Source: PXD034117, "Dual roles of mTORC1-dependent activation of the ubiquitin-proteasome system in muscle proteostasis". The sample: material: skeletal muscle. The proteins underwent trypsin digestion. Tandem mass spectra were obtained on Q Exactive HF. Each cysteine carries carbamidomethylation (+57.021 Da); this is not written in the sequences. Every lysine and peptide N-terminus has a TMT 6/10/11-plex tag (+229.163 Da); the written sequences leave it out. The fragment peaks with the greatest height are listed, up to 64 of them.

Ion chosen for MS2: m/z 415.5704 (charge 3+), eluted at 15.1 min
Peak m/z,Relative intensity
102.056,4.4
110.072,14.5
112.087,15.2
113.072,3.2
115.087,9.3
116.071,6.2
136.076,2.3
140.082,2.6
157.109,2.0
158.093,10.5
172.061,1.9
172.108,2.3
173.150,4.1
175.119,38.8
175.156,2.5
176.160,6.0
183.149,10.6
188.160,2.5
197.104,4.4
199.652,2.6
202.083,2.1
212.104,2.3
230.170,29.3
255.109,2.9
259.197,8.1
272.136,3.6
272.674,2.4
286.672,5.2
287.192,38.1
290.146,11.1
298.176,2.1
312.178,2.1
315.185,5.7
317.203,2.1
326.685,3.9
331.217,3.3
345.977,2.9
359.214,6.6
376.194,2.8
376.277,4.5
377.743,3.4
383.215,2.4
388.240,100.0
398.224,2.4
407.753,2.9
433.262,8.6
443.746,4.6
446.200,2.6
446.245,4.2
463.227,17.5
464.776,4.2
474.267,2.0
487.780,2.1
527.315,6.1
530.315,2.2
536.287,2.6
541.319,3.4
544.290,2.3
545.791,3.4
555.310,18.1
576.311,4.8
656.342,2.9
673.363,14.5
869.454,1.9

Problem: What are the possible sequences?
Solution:
1. EGRPISSNR (prob. 99%)

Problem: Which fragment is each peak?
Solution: 102.056 = immonium E | 112.087 = immonium R-NH3 | 157.109 = y1-H2O | 158.093 = y1-NH3 | 175.119 = y1 | 202.083 = internal-SN | 230.170 = whole tag | 272.136 = y2-NH3 | 286.672 = b3^2 | 298.176 = internal-PIS | 326.685 = b4-NH3^2 | 331.217 = a1 | 359.214 = b1 | 376.194 = y3 | 388.240 = a2 | 398.224 = b2-H2O | 443.746 = y8^2 | 446.200 = y4-NH3 | 463.227 = y4 | 555.310 = b3-NH3 | 576.311 = y5 | 656.342 = y6-NH3 | 673.363 = y6 | 869.454 = y8-NH3

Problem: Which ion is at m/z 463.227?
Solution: m/z 463.227: y4, the last 4 residues (SSNR), charge 1+.

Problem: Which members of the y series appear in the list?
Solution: y1, y3, y4, y5, y6 and y8.